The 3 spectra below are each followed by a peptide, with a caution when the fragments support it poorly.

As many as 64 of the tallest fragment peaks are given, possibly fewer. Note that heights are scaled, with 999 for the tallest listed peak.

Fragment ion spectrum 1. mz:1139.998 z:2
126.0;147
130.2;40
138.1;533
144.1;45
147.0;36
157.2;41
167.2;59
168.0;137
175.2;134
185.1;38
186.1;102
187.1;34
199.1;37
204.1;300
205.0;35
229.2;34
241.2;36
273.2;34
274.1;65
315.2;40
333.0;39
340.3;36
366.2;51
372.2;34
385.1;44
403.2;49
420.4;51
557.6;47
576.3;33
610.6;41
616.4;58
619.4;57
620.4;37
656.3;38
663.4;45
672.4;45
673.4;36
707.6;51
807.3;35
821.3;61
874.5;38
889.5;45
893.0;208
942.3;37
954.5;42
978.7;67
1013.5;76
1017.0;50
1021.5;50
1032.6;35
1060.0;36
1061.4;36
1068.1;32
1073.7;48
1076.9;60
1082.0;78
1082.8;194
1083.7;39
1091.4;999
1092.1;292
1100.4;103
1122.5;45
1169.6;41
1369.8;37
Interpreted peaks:
- y1, 175.2
- y4, 420.4
- y7, 707.6
- y10, 1021.5
- y13, 1369.8
- y18++, 978.7
- y2-NH3, 229.2
- y3-H2O, 315.2
- y4-NH3, 403.2
- b10-H3PO4, 1013.5
- precursor-H3PO4++, 1091.4
Rank 1: GVS[+79.9663]GDREENSFSLNSSISSAR - 55%; or GVSGDREENS[+79.9663]FSLNSSISSAR - 35%; or GVSGDREENSFS[+79.9663]LNSSISSAR - 5%
Localization is not certain.

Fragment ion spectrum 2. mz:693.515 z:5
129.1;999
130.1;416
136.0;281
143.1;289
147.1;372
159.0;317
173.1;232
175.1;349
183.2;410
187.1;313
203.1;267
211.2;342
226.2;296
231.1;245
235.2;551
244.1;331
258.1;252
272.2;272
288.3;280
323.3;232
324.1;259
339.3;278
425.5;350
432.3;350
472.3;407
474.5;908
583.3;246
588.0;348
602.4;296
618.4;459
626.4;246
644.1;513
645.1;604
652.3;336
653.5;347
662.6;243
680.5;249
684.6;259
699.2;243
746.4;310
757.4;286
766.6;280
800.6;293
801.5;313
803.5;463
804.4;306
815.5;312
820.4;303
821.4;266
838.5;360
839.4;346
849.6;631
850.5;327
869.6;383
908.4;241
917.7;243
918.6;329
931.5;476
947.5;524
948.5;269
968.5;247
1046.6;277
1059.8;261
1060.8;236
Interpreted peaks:
- y1, 175.1
- y4, 432.3
- y6, 618.4
- y8, 746.4
- y9, 803.5
- y10, 931.5
- y11, 1046.6
- y12++, 588.0
- y17++, 918.6
- b6, 680.5
- b8, 838.5
- b13++, 662.6
- b28+++, 968.5
- y17-H3PO4++, 869.6
- b3-H2O or b5-H2O++, 288.3
- b15++ or y15++, 766.6
- imm W, 159.0
- y9 M+1, 804.4
Rank 1: APHWTSASLTEAAAHPHS[+79.9663]PEMKDQGGAGEGLSR - 95%

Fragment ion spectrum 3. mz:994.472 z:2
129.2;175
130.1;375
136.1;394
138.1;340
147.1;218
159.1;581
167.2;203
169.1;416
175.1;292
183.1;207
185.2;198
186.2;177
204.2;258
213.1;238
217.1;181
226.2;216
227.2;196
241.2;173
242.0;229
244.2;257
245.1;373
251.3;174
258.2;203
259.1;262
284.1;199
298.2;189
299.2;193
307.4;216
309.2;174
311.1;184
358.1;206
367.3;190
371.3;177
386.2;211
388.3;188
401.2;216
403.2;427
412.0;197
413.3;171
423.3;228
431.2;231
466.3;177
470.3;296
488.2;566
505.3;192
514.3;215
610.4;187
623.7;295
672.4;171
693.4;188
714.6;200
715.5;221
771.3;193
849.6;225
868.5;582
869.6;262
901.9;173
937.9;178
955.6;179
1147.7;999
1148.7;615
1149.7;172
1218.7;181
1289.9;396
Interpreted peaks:
- y1, 175.1
- y3, 403.2
- y7, 771.3
- y8, 868.5
- b2, 245.1
- b3, 431.2
- b4, 488.2
- b6, 672.4
- y3-NH3, 386.2
- y11-H3PO4, 1147.7
- y12-H3PO4, 1218.7
- b3-H2O, 413.3
- a2, 217.1
- imm W, 159.1
- y8 M+1, 869.6
Rank 1: DEWGLAAPIS[+79.9663]PGPLTPMR - 99%

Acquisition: Source organism: Mus musculus. Mass spectrometer used: Orbitrap Fusion Lumos. Fragment m/z values are accurate only to about 0.5.